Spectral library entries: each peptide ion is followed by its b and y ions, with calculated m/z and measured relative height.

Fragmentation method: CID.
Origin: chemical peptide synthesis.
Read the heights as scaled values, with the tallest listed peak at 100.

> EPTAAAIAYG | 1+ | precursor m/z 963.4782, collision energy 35
310.140 : 1 = y3; 470.225 : 2 = b5; 541.262 : 10 = b6; 565.298 : 1 = y6
636.335 : 32 = y7; 654.346 : 34 = b7; 725.383 : 56 = b8; 888.446 : 100 = b9

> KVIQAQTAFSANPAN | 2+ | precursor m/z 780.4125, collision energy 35
301.151 : 43 = y3; 341.255 : 5 = b3; 415.194 : 15 = y4; 469.313 : 5 = b4
486.231 : 3 = y5; 537.801 : 2 = b10 2+; 540.350 : 6 = b5; 573.263 : 33 = y6
630.341 : 7 = b12 2+; 668.409 : 17 = b6; 678.867 : 16 = b13 2+; 714.386 : 27 = b14 2+
720.331 : 31 = y7; 769.457 : 8 = b7; 791.368 : 6 = y8; 840.494 : 38 = b8
892.416 : 14 = y9; 987.562 : 68 = b9; 1020.474 : 7 = y10; 1074.594 : 13 = b10
1091.512 : 9 = y11; 1145.631 : 35 = b11; 1219.570 : 9 = y12; 1259.674 : 100 = b12
1332.654 : 3 = y13

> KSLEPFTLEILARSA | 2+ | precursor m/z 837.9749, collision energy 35
333.188 : 1 = y3; 404.225 : 5 = y4; 458.261 : 9 = b4; 458.761 : 2 = b8 2+
517.309 : 7 = y5; 609.348 : 3 = y11 2+; 630.393 : 8 = y6; 702.382 : 3 = b6
749.935 : 13 = b13 2+; 759.436 : 11 = y7; 793.451 : 3 = b14 2+; 803.430 : 2 = b7
872.520 : 8 = y8; 916.514 : 3 = b8; 973.568 : 9 = y9; 1045.556 : 4 = b9
1120.636 : 4 = y10; 1158.641 : 4 = b10; 1217.689 : 100 = y11; 1271.725 : 3 = b11
1342.762 : 2 = b12; 1346.731 : 10 = y12; 1459.816 : 7 = y13; 1546.848 : 11 = y14

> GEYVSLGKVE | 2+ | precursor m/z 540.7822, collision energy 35
187.071 : 3 = b2; 247.129 : 16 = y2; 316.684 : 3 = y6 2+; 350.135 : 28 = b3
375.224 : 16 = y3; 417.721 : 6 = b8 2+; 432.245 : 91 = y4; 447.750 : 18 = y8 2+
449.203 : 56 = b4; 467.256 : 20 = b9 2+; 512.271 : 6 = y9 2+; 545.329 : 3 = y5
632.361 : 100 = y6; 649.319 : 49 = b6; 706.341 : 10 = b7; 731.430 : 23 = y7
834.436 : 30 = b8; 894.493 : 11 = y8; 933.504 : 82 = b9

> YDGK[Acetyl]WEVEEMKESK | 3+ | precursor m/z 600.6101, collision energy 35
234.145 : 10 = y2; 279.098 : 11 = b2; 336.119 : 1 = b3; 363.187 : 1 = y3
440.708 : 2 = y7 2+; 490.242 : 7 = y8 2+; 491.282 : 4 = y4; 506.225 : 7 = b4
554.763 : 9 = y9 2+; 589.754 : 2 = b9 2+; 622.323 : 2 = y5; 647.803 : 42 = y10 2+
692.304 : 2 = b5; 719.321 : 1 = b11 2+; 732.856 : 6 = y11 2+; 751.365 : 3 = y6
761.366 : 100 = y12 2+; 783.843 : 12 = b12 2+; 818.880 : 33 = y13 2+; 821.346 : 3 = b6
827.359 : 4 = b13 2+; 880.408 : 3 = y7; 920.415 : 2 = b7; 979.477 : 2 = y8

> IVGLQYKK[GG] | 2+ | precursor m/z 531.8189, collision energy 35
213.160 : 21 = b2; 261.156 : 11 = y1; 270.181 : 15 = b3; 340.690 : 2 = y4 2+
383.265 : 11 = b4; 389.251 : 8 = y2; 397.232 : 3 = y5 2+; 425.743 : 15 = y6 2+
475.277 : 28 = y7 2+; 511.324 : 14 = b5; 552.314 : 27 = y3; 674.387 : 7 = b6
680.373 : 37 = y4; 793.457 : 6 = y5; 802.482 : 9 = b7; 850.478 : 100 = y6
949.547 : 4 = y7

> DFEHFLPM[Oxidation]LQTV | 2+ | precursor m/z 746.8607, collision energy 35
219.134 : 2 = y2; 460.277 : 3 = y4; 517.226 : 2 = b8 2+; 529.204 : 2 = b4
573.768 : 7 = b9 2+; 607.312 : 5 = y5; 615.813 : 7 = y10 2+; 637.797 : 34 = b10 2+
676.273 : 16 = b5; 688.321 : 84 = b11 2+; 689.347 : 13 = y11 2+; 704.365 : 97 = y6
789.357 : 100 = b6; 817.449 : 5 = y7; 886.409 : 3 = b7; 964.517 : 7 = y8
1033.445 : 10 = b8; 1146.529 : 15 = b9; 1274.587 : 18 = b10

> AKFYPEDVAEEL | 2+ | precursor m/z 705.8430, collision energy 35
261.145 : 7 = y2; 347.208 : 4 = b3; 390.187 : 6 = y3; 461.224 : 13 = y4
510.271 : 100 = b4; 511.253 : 32 = b9 2+; 560.293 : 8 = y5; 575.774 : 27 = b10 2+
607.324 : 6 = b5; 640.296 : 96 = b11 2+; 670.324 : 8 = y11 2+; 675.320 : 18 = y6
736.366 : 9 = b6; 804.362 : 5 = y7; 851.393 : 12 = b7; 901.415 : 100 = y8
950.462 : 48 = b8; 1021.499 : 24 = b9; 1064.478 : 6 = y9; 1150.542 : 41 = b10
1211.547 : 7 = y10; 1279.584 : 9 = b11

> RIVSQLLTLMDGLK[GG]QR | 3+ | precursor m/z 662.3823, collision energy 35
228.650 : 5 = b4 2+; 270.192 : 2 = b2; 273.161 : 3 = y3 2+; 292.679 : 3 = b5 2+
303.178 : 31 = y2; 329.703 : 8 = y4 2+; 349.221 : 7 = b6 2+; 358.214 : 28 = y5 2+
369.261 : 12 = b3; 405.763 : 12 = b7 2+; 415.728 : 10 = y6 2+; 456.293 : 37 = b4
481.248 : 33 = y7 2+; 512.829 : 8 = b9 2+; 537.790 : 24 = y8 2+; 545.315 : 84 = y3
578.350 : 20 = b10 2+; 584.352 : 38 = b5; 588.314 : 44 = y9 2+; 635.863 : 49 = b11 2+
644.856 : 84 = y10 2+; 658.399 : 8 = y4; 697.436 : 40 = b6; 701.398 : 11 = y11 2+
715.421 : 71 = y5; 720.916 : 18 = b13 2+; 765.427 : 13 = y12 2+; 808.943 : 9 = y13 2+
810.520 : 47 = b7; 830.448 : 100 = y6; 841.985 : 12 = b14 2+; 858.477 : 5 = y14 2+
906.014 : 25 = b15 2+; 911.567 : 45 = b8; 915.019 : 10 = y15 2+; 961.488 : 61 = y7
1024.651 : 32 = b9; 1074.572 : 11 = y8; 1155.692 : 7 = b10; 1175.620 : 15 = y9
1270.719 : 10 = b11; 1327.740 : 6 = b12; 1440.824 : 1 = b13